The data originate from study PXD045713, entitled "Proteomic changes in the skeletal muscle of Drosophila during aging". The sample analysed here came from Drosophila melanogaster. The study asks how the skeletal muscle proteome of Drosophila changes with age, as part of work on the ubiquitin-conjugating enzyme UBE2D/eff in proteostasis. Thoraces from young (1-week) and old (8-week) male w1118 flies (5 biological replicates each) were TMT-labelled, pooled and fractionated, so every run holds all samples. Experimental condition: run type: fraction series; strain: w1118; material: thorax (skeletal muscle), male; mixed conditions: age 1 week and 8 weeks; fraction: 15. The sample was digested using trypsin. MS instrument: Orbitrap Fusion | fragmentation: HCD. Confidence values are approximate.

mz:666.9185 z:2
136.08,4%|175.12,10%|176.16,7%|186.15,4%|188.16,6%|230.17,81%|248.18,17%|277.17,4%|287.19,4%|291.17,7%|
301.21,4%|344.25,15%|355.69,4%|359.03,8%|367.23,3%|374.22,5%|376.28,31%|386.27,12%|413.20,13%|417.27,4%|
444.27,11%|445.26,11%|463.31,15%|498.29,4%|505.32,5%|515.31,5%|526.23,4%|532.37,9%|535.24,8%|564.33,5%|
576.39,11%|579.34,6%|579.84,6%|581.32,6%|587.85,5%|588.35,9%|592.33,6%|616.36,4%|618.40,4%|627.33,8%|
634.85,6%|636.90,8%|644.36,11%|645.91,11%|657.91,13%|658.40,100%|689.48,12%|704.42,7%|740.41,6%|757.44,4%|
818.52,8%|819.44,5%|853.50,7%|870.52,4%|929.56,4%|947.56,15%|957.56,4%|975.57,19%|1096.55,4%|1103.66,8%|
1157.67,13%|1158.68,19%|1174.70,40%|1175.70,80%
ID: (tmt)-REEILSK(tmt) [secure]
Modifications: a TMT 6/10/11-plex tag on the N-terminus and a TMT 6/10/11-plex tag on K7
Elemental formula: C53[13C]8H107N13[15N]2O17
Calculated mass: 1331.8178 Da
Precursor error: +3.5 ppm
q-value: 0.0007
From protein: LD28549p (Dmel\CG10973, Q95RI2)
Residues: 269-275
Organism: Drosophila melanogaster
Neutral mass: 1331.822 Da
Order taken from the database: none
Fragment matches:
230.17  intact tag
376.28  y1
386.27  b1
463.31  y2
498.29  b2-NH3
515.31  b2
576.39  y3
616.36  a3
627.33  b3-NH3
644.36  b3
657.91  p-H2O++
658.40  p-NH3++
689.48  y4
740.41  b4-NH3
757.44  b4
818.52  y5
853.50  b5-NH3
870.52  b5
929.56  y6-H2O
947.56  y6
957.56  b6